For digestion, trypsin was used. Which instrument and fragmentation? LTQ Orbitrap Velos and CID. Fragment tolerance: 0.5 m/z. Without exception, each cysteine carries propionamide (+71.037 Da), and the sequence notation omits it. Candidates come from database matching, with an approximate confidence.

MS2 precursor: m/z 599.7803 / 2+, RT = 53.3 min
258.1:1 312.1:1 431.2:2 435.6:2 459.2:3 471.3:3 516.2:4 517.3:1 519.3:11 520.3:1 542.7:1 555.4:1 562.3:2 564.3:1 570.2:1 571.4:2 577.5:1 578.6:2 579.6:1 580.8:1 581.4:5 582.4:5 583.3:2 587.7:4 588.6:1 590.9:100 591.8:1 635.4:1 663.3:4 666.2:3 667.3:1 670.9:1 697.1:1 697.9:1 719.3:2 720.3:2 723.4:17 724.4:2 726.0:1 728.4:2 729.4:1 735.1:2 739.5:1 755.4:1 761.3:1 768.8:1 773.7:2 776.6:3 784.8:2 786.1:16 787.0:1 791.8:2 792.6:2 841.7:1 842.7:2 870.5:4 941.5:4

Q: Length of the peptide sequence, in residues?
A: Residues: 10.

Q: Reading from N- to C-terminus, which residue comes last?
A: It is lysine (K).

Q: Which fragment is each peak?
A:
ion	m/z
y4	519.3
y5 +F	666.2
y6 +G	723.4
y7 +F	870.5
y8 +A	941.5
y8++	471.3
b4-NH3	459.2
b5-NH3	516.2
b6-NH3	663.3
precursor-H2O++	590.9
b5-NH3 isotope	517.3
y4 isotope	520.3
y5 isotope	667.3
y6 isotope	724.4

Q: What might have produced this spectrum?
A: {"QEAFGFGWEK": 0.99}

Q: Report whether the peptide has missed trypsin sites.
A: None present.

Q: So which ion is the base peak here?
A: m/z 590.9 = precursor-H2O++; the whole peptide after loss of water.